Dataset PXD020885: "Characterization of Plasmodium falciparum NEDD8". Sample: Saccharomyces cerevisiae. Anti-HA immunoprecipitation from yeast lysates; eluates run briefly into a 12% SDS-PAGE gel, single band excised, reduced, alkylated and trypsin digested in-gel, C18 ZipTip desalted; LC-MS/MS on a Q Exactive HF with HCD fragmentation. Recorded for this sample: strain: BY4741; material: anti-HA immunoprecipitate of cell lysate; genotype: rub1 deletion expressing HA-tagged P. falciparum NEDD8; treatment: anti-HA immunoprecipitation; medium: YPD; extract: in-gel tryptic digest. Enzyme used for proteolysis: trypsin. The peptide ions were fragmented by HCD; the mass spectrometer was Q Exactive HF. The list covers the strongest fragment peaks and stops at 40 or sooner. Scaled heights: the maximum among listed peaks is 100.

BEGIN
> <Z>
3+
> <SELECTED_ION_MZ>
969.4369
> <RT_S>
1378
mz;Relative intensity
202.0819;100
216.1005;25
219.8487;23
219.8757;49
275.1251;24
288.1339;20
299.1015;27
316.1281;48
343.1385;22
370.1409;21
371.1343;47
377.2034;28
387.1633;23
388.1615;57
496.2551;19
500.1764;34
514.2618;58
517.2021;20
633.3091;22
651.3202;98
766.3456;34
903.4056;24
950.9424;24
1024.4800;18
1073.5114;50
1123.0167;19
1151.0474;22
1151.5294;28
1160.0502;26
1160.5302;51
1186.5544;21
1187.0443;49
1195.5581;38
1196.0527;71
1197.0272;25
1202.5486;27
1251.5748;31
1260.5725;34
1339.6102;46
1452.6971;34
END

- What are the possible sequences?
  #1 SNWEAGNTFTC(+57.02)SVLHEGLHN(+0.98)HHTEK (prob. 0.99)

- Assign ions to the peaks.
  202.0819 -> b2, 275.1251 -> internal HH, 288.1339 -> internal WE-CO, 316.1281 -> internal WE, 371.1343 -> b3-NH3, 377.2034 -> y3, 387.1633 -> internal WEA, 388.1615 -> b3, 496.2551 -> y4-H2O, 500.1764 -> b4-NH3, 514.2618 -> y4, 517.2021 -> b4, 633.3091 -> y5-H2O, 651.3202 -> y5, 766.3456 -> y6, 903.4056 -> y7, 1073.5114 -> y9, 1123.0167 -> y19-NH3 2+, 1151.5294 -> y20-NH3 2+, 1186.5544 -> y21-H2O 2+, 1187.0443 -> y21-NH3 2+, 1195.5581 -> y21 2+, 1196.0527 -> y21 2+ M+1, 1197.0272 -> b21 2+, 1202.5486 -> y10, 1339.6102 -> y11, 1452.6971 -> y12

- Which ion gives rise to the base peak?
  m/z 202.0819 is assigned as b2, that is, the first 2 residues (SN), charge 1+.